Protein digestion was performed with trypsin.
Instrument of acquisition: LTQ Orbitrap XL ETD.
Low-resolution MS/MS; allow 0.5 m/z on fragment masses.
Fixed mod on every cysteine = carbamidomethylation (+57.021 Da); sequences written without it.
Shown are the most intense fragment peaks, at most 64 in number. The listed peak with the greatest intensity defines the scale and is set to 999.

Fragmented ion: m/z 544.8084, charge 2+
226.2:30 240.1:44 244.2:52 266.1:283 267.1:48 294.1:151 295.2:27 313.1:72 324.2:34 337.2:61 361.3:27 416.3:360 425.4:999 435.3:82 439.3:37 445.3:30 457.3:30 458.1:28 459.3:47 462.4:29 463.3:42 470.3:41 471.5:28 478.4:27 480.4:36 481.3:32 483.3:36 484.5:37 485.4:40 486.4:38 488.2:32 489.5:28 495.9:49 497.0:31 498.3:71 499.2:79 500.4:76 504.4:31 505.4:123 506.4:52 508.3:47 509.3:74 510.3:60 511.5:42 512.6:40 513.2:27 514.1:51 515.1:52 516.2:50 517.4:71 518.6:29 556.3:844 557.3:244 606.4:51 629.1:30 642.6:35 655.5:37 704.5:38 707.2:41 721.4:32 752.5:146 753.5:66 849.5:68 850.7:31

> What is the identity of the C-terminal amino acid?
Lysine (K).

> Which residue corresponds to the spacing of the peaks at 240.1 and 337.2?
gap=97.1; residue=proline (P); residue mass=97.1

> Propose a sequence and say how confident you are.
(-17.03)-QQPPVPSKPK
Confidence: 0.99

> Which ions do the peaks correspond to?
* 244.2 = y2
* 459.3 = y4
* 556.3 = y5
* 655.5 = y6
* 752.5 = y7
* 849.5 = y8
* 425.4 = y8^2
* 240.1 = b2
* 337.2 = b3
* 226.2 = y2-H2O
* 505.4 = a5
* 416.3 = b4-H2O or y8-H2O^2
* 557.3 = y5+i
* 753.5 = y7+i
* 850.7 = y8+i

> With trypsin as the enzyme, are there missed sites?
There are none.

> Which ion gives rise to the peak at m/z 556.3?
You are looking at y5 at m/z 556.3, which corresponds to the last 5 residues (PSKPK), charge 1+.